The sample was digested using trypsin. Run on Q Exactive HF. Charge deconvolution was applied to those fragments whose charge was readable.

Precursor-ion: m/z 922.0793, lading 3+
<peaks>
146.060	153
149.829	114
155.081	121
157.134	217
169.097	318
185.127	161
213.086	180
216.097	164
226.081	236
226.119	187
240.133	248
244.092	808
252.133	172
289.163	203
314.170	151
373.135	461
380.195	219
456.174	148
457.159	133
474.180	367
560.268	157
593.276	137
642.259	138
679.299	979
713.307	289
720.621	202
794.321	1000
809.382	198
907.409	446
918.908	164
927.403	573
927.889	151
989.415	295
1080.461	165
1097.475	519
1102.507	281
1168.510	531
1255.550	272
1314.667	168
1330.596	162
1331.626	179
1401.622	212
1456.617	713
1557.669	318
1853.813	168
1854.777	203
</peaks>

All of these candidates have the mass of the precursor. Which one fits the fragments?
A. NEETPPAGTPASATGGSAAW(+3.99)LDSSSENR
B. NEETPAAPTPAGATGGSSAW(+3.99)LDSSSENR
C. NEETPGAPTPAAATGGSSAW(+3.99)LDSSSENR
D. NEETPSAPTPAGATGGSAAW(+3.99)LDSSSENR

B = NEETPAAPTPAGATGGSSAW(+3.99)LDSSSENR.

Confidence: good
Fragment assignments: 289.16 is y2, 679.30 is y6, 794.32 is y7, 907.41 is y8, 1097.48 is y9, 1168.51 is y10, 1255.55 is y11, 1456.62 is y14, 1557.67 is y15, 1853.81 is y19, 927.40 is y19^2, 244.09 is b2, 373.14 is b3, 474.18 is b4, 642.26 is b6, 713.31 is b7, 1080.46 is y9-17, 918.91 is y19-17^2, 226.08 is b2-18, 456.17 is b4-18, 457.16 is b4-17, 216.10 is a2, 169.10 is int. PA, 226.12 is int. PAG, 240.13 is int. PAA